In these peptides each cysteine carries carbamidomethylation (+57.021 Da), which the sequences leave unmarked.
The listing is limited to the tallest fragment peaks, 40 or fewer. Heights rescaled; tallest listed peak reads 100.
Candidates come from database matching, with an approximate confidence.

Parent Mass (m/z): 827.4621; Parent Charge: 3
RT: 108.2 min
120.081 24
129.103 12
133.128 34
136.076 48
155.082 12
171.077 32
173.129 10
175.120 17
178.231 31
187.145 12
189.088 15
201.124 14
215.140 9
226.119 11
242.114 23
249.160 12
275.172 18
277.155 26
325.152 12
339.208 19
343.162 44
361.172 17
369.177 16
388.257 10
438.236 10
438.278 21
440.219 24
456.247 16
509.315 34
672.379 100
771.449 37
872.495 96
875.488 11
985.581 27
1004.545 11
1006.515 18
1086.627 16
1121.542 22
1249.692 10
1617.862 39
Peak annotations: 136.08 = Y immonium, 155.08 = int(PG), 171.08 = b2-H2O, 173.13 = int(IS-CO), 187.15 = int(TI-CO), 189.09 = b2, 201.12 = int(IS), 215.14 = int(TI), 242.11 = b3-H2O, 339.21 = y3, 343.16 = b4-H2O, 361.17 = b4, 369.18 = int(PGVD), 438.28 = y4, 456.25 = b5-H2O, 509.32 = y5, 672.38 = y6, 771.45 = y7, 872.50 = y8, 875.49 = y16(2+), 985.58 = y9, 1086.63 = y10, 1249.69 = y11, 1617.86 = y15
Assignment: STATISGLK(+4)PGVDYTITVYAVTGR(+6) 0.99
Modifications: a SILAC label on K9 and a heavy SILAC label on R24
Precursor error: +3.1 ppm
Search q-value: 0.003
Protein's organism: Homo sapiens
Precursor neutral mass: 2479.364 Da

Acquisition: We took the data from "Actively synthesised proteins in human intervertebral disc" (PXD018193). Taxonomy: Homo sapiens. Experimental condition: material: annulus fibrosus; clinical group: adolescent idiopathic scoliosis (young, non-degenerated); treatment: ex vivo explant culture with heavy arginine and lysine in hypoxia (1% oxygen); time: 7 days; medium: arginine- and lysine-free alpha-MEM with 10% dialysed FBS, Arg6 and Lys4. The protease here was trypsin. Instrument and fragmentation method: Orbitrap Fusion Lumos, HCD.